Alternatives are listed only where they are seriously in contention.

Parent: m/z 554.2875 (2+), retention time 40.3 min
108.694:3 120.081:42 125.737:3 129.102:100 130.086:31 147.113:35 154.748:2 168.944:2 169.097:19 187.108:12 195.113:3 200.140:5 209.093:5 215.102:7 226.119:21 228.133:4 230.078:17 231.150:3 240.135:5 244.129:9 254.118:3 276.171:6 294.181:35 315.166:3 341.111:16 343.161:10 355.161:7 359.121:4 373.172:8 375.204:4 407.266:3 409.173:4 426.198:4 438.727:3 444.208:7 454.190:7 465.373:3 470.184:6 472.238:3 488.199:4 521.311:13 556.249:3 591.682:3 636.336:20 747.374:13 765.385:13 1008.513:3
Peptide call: VDKENDLFK (0.98)
Mods: none | Elemental formula: C49H78N12O17 | Theoretical neutral mass: 1106.5608 Da | Matched intensity: 74% | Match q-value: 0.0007 | From protein: GMP synthase [glutamine-hydrolyzing] subunit A (guaAA, Q58970) | Protein positions: 105-113 | Protein's organism: Methanocaldococcus jannaschii | Precursor neutral mass: 1106.560 Da | Termini: one end was not made by the enzyme
Annotated peaks:
147.113 y1
294.181 y2
407.266 y3
636.336 y5
765.385 y6
1008.513 y8
215.102 b2
472.238 b4
129.102 y1-H2O
130.086 y1-NH3
276.171 y2-H2O
747.374 y6-H2O
438.727 y7-NH3^2
187.108 a2
230.078 internal ND
244.129 internal DK
341.111 internal END-H2O
343.161 internal NDL
355.161 internal DKE-H2O
359.121 internal END
373.172 internal DKE
120.081 immonium F

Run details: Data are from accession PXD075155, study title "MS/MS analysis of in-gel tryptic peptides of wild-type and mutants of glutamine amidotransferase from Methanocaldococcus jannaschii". Organism(s): Methanocaldococcus jannaschii. Conditions of this sample: material: purified recombinant glutamine amidotransferase, in-gel tryptic peptides; genotype: D110N substitution. Protease used: trypsin. Data were collected on Q Exactive HF.